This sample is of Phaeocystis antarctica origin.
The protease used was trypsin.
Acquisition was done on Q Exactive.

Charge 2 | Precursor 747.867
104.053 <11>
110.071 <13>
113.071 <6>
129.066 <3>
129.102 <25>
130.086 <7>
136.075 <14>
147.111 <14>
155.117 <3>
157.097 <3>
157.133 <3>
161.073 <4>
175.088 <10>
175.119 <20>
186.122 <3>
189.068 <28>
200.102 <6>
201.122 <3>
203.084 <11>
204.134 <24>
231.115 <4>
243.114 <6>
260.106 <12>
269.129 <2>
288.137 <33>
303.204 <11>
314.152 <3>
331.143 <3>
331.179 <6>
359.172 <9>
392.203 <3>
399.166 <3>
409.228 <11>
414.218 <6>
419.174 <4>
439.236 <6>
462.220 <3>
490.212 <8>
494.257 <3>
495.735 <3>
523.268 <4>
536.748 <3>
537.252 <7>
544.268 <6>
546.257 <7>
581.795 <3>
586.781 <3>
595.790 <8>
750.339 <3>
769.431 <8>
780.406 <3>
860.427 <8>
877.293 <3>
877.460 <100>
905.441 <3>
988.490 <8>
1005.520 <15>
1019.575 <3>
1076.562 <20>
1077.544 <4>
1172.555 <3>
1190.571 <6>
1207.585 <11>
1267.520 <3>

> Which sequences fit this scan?
GMVMAQPGSINPHR
Probability: 99%

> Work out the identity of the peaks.
  175.119 y1
  409.228 y3
  523.268 y4
  780.406 y7
  877.460 y8
  439.236 y8 2+
  1005.520 y9
  1076.562 y10
  1207.585 y11
  189.068 b2
  288.137 b3
  419.174 b4
  490.212 b5
  392.203 y3-NH3
  860.427 y8-NH3
  988.490 y9-NH3
  494.257 y9-H2O 2+
  1190.571 y11-NH3
  595.790 y11-NH3 2+
  161.073 a2
  462.220 a5
  175.088 MA-CO internal
  200.102 AQ internal
  201.122 SI internal
  203.084 MA internal
  231.115 MV internal
  331.143 MAQ internal
  104.053 Imm-M
  110.071 Imm-H

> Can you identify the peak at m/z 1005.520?
Assignment for m/z 1005.520: y9, i.e. the last 9 residues (QPGSINPHR), charge 1+.